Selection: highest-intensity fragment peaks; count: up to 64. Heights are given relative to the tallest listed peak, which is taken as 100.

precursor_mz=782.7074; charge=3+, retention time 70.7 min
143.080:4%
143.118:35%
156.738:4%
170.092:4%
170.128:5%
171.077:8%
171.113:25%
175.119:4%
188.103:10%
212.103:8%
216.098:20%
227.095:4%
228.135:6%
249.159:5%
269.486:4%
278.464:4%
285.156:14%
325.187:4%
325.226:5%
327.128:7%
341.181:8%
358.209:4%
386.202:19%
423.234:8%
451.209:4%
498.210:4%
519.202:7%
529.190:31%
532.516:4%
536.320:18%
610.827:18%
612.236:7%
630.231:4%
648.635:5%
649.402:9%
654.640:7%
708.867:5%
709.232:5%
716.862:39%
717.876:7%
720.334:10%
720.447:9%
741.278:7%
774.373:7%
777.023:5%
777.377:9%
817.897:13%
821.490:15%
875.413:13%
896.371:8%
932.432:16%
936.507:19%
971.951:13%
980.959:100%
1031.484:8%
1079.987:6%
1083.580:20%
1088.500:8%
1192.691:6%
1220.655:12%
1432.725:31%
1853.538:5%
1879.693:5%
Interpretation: GLNTPNDSDPDHFDTAILFTR (confidence 0.99)
Mods: none; Formula: C102H152N28O36; Calculated monoisotopic mass: 2345.0924 Da; Precursor mass error: +3.4 ppm; Bond coverage: 17 of 20; Source protein: A disintegrin and metalloproteinase with thrombospondin motifs 4 (Adamts4, Q8BNJ2); Taxon: Mus musculus; Precursor neutral mass: 2345.100 Da; Order not shown by the fragments: G1-L2, P10-D11, F19-T20
Peaks accounted for: 143.118 [a2] | 171.113 [b2] | 175.119 [y1] | 188.103 [NT-CO internal] | 212.103 [PN internal] | 216.098 [NT internal] | 228.135 [LN internal] | 285.156 [b3] | 327.128 [PND internal] | 358.209 [a4] | 386.202 [b4] | 423.234 [y3] | 529.190 [PNDSD internal] | 536.320 [y4] | 610.827 [y10 2+] | 649.402 [y5] | 716.862 [y12 2+] | 720.447 [y6] | 774.373 [y13 2+] | 777.023 [parent-NH3 3+] | 817.897 [y14 2+] | 821.490 [y7] | 875.413 [y15 2+] | 896.371 [b9-H2O] | 932.432 [y16 2+] | 936.507 [y8] | 971.951 [y17-H2O 2+] | 980.959 [y17 2+] | 1031.484 [y18 2+] | 1079.987 [y19-NH3 2+] | 1083.580 [y9] | 1088.500 [y19 2+] | 1220.655 [y10] | 1432.725 [y12]

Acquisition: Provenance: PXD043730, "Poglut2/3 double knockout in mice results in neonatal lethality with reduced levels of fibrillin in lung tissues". The origin of the sample is Mus musculus. The peptides result from digestion with trypsin. MS instrument: Q Exactive | fragmentation: HCD.